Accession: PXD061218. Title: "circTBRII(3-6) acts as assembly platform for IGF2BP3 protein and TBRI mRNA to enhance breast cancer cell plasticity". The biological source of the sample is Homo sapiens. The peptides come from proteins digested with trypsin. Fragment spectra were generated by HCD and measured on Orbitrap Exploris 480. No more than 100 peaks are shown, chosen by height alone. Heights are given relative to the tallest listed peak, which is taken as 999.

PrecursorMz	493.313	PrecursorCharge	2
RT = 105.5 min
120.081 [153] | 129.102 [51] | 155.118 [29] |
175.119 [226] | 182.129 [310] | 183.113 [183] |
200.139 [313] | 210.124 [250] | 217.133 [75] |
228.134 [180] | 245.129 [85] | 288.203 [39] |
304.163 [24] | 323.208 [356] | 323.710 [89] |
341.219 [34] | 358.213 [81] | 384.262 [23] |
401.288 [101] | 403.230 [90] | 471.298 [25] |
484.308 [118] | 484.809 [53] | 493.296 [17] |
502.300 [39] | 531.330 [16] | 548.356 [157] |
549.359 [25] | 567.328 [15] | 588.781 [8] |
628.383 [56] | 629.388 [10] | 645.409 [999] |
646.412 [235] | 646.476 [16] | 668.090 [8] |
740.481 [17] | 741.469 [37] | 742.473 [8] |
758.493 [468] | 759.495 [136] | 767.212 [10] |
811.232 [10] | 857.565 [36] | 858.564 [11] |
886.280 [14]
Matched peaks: 175.119 -> y1 +R, 288.203 -> y2 +L, 401.288 -> y3 +L, 548.356 -> y4 +F, 645.409 -> y5 +P, 323.208 -> y5^2, 758.493 -> y6 +L, 857.565 -> y7 +V, 228.134 -> b2 +QV, 341.219 -> b3 +L, 384.262 -> y3-NH3, 531.330 -> y4-NH3, 628.383 -> y5-NH3, 741.469 -> y6-NH3, 210.124 -> b2-H2O, 567.328 -> b5-H2O, 200.139 -> a2, 484.308 -> precursor-H2O^2, 217.133 -> internal-PF-CO, 245.129 -> internal-PF, 358.213 -> internal-LPF, 471.298 -> internal-LPFL, 120.081 -> immonium F, 323.710 -> y5^2+i, 484.809 -> precursor-H2O^2+i, 549.359 -> y4+i, 629.388 -> y5-NH3+i, 646.412 -> y5+i, 742.473 -> y6-NH3+i, 759.495 -> y6+i, 858.564 -> y7+i
Proposed peptide: QVLPFLLR
Probability correct: 0.99
Modified residues: none
Formula: C48H80N12O10
Calculated mass: 984.6120 Da
Explained intensity: 84%
Backbone bonds with an ion: 7 of 7
Source protein: TATA-binding protein-associated factor 172 (BTAF1, O14981)
Organism: Homo sapiens
Precursor neutral mass: 984.611 Da
Order taken from the database: none